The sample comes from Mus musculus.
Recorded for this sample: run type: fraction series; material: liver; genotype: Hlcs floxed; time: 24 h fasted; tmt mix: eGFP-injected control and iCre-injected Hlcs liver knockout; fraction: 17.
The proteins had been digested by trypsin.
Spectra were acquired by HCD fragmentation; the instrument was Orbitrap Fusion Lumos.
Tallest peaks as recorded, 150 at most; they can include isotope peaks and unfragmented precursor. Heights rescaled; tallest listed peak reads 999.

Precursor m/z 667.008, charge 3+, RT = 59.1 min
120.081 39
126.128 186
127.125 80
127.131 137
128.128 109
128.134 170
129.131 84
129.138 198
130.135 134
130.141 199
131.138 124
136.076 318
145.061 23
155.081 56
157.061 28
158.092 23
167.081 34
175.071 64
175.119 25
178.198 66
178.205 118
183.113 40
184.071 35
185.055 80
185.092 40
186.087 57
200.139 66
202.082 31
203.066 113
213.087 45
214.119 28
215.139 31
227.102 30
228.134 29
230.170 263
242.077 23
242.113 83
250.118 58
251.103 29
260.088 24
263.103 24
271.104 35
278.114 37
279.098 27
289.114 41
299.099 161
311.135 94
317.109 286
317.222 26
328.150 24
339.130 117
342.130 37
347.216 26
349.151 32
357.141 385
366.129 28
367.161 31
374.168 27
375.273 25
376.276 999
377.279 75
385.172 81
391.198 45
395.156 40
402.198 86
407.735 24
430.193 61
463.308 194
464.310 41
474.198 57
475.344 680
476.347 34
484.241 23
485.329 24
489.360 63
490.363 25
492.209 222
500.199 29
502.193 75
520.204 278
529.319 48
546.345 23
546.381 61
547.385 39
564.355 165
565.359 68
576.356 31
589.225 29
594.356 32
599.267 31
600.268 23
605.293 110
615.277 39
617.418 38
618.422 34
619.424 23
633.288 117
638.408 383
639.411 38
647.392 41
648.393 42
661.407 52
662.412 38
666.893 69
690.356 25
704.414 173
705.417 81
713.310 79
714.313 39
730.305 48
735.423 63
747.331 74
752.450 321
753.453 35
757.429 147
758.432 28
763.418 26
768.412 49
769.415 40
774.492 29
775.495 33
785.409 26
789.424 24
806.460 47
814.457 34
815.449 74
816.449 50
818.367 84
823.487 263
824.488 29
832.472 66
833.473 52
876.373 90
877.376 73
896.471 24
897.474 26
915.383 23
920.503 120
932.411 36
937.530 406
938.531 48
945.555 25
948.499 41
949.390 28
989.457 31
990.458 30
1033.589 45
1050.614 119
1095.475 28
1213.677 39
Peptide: DSNIPGSDYINANYVK[TMT6plex]
Match probability: 90%
Theoretical neutral mass: 1997.9897 Da
Explained intensity: 64%
From protein: Tyrosine-protein phosphatase non-receptor type 6 (Ptpn6, P29351)
Position in protein: 293-308
Organism: Mus musculus
Residues the ladder does not order: D1-S2, P5-D8
Fragment matches: 376.276 y1, 475.344 y2, 638.408 y3, 752.450 y4, 823.487 y5, 937.530 y6, 1050.614 y7, 1213.677 y8, 785.409 y12++, 203.066 b2, 317.109 b3, 430.193 b4, 949.390 b9, 735.423 y4-NH3, 806.460 y5-NH3, 920.503 y6-NH3, 1033.589 y7-NH3, 185.055 b2-H2O, 299.099 b3-H2O, 175.071 a2, 289.114 a3, 402.198 a4, 145.061 GS internal, 155.081 PG internal, 158.092 NA-CO internal, 184.071 SN-H2O internal, 186.087 NA internal, 200.139 NI-CO internal, 202.082 SN internal, 228.134 NI internal, 242.077 GSD-H2O internal, 242.113 PGS internal, 250.118 NY-CO internal, 251.103 DY-CO internal, 260.088 GSD internal, 278.114 NY internal, 279.098 DY internal, 349.151 ANY internal, 357.141 PGSD internal, 366.129 SDY internal, 391.198 YIN internal, 520.204 PGSDY internal, 633.288 PGSDYI internal, 136.076 immonium Y, 230.170 whole tag, 126.128 tag reporter, 127.125 tag reporter, 127.131 tag reporter, 128.128 tag reporter, 128.134 tag reporter, 129.131 tag reporter, 129.138 tag reporter, 130.135 tag reporter, 130.141 tag reporter, 131.138 tag reporter, 377.279 y1 13C, 476.347 y2 13C, 639.411 y3 13C, 753.453 y4 13C, 824.488 y5 13C, 938.531 y6 13C